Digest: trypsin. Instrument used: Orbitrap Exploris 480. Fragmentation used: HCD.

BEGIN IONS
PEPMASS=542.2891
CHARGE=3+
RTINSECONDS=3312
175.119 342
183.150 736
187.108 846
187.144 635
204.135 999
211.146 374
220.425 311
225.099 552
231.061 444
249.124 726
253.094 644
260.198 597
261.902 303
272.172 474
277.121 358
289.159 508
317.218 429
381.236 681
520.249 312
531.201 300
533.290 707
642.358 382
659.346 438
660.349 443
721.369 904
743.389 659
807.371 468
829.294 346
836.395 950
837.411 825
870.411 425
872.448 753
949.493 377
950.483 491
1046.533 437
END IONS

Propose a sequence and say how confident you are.
HDVKVPLDSTGSELK
Match confidence: secure

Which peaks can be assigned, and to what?
225.099 is a2, 253.094 is b2, 260.198 is y2, 533.290 is y5, 659.346 is b6-NH3, 721.369 is y7, 836.395 is y8, 949.493 is y9, 1046.533 is y10

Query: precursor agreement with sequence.
The theoretical m/z is 542.2895, which gives an error of -0.8 ppm.

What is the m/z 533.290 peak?
It is y5 at m/z 533.290: the last 5 residues (GSELK), charge 1+.

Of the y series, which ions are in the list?
y2, y5, y7, y8, y9 and y10.